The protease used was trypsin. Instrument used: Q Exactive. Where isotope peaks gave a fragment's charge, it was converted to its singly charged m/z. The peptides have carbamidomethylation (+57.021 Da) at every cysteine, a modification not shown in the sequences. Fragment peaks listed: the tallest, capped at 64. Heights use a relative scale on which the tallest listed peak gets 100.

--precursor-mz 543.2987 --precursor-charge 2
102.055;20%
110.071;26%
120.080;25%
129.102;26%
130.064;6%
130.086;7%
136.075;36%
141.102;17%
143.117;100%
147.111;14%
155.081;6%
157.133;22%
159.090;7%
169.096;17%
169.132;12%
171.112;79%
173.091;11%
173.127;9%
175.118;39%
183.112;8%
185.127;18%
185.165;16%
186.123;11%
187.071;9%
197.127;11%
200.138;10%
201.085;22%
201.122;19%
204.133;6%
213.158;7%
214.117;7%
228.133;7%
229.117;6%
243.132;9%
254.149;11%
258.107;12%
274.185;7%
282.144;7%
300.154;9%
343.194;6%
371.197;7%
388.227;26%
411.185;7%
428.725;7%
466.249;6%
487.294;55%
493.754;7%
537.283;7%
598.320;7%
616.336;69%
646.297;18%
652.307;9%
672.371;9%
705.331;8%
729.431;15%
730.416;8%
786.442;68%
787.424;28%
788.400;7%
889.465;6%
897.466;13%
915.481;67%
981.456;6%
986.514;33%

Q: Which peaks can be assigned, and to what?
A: y1+ +R at 175.118, y2+ +V at 274.185, y3+ +N at 388.227, y4+ +V at 487.294, y5+ +E at 616.336, y7+ +GL at 786.442, y8+ +E at 915.481, y9+ +A at 986.514, b2+ +VA at 171.112, b3+ +E at 300.154, y3-NH3+ at 371.197, y5-H2O+ at 598.320, y8-H2O+ at 897.466, b3-H2O+ at 282.144, a2+ at 143.117, internal AE-CO at 173.091, internal VN-CO at 186.123, internal EG at 187.071, internal AE at 201.085, internal EV-CO at 201.122, internal VN at 214.117, internal EV at 229.117, internal LE at 243.132, internal AEG at 258.107, imm(E) at 102.055

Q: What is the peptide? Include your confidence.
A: VAEGLEVNVR
Match probability: 0.99
Next best: -

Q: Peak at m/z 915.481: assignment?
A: The peak at m/z 915.481 belongs to y8+, i.e. the last 8 residues (EGLEVNVR), charge 1+.

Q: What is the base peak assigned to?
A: m/z: 143.117 | Ion: a2+ | Description: the first 2 residues (VA), charge 1+, minus CO

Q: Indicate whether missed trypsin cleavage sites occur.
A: No missed cleavages.

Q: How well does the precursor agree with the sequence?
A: The theoretical value, m/z 543.3011, yields a relative error of -4.4 ppm.